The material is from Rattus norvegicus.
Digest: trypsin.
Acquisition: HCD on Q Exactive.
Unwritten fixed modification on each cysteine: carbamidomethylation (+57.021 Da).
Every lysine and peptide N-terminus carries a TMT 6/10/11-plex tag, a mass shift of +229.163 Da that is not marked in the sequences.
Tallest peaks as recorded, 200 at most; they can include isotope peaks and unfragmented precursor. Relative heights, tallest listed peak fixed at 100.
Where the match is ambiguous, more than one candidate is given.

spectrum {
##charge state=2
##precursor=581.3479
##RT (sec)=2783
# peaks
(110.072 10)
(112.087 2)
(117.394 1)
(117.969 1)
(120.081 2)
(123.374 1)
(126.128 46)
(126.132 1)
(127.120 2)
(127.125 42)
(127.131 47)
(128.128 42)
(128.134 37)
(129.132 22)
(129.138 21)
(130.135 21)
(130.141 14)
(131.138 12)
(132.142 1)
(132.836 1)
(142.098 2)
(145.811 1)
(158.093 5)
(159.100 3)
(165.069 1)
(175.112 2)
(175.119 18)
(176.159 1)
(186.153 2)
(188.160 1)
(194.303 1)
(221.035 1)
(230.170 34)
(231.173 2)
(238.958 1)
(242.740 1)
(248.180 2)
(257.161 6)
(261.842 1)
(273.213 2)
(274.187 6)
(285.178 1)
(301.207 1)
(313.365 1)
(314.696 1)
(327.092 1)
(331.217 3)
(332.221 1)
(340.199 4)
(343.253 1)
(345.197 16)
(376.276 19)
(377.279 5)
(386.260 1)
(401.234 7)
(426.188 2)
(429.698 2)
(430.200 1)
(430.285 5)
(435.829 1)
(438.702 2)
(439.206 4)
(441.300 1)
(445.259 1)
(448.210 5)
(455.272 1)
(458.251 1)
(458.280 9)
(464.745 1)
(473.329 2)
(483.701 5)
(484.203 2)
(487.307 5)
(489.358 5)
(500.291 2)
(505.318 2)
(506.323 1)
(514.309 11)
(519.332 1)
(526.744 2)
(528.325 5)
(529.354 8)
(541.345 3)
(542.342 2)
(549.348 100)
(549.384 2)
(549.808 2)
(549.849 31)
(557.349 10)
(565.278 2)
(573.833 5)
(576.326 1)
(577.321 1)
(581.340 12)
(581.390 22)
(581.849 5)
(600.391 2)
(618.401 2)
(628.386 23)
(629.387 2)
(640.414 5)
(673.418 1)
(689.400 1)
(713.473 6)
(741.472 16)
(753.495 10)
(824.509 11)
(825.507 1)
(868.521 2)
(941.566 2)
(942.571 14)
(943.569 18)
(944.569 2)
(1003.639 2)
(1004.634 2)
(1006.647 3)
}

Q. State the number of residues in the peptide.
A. 8 residues in total.

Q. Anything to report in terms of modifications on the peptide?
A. Yes. What should be reported: oxidation on M6.

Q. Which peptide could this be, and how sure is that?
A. DIVALM[Oxidation]VR, almost certain

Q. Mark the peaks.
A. 112.087 imm. R-NH3; 126.128 reporter ion; 126.132 reporter ion; 127.120 reporter ion; 127.125 reporter ion; 127.131 reporter ion; 128.128 reporter ion; 128.134 reporter ion; 129.132 reporter ion; 129.138 reporter ion; 130.135 reporter ion; 130.141 reporter ion; 131.138 reporter ion; 132.142 reporter ion isotope; 158.093 y1-NH3; 175.119 y1; 230.170 tag ion; 231.173 tag ion isotope; 257.161 y2-NH3; 274.187 y2; 345.197 b1; 430.285 a2; 458.280 b2; 529.354 a3; 541.345 y5-CH4SO; 549.348 precursor-CH4SO++; 549.849 precursor-CH4SO++ isotope; 557.349 b3; 600.391 a4; 628.386 b4; 629.387 b4 isotope; 640.414 y6-CH4SO; 713.473 a5; 741.472 b5; 753.495 y7-CH4SO; 824.509 b6-CH4SO; 825.507 b6-CH4SO isotope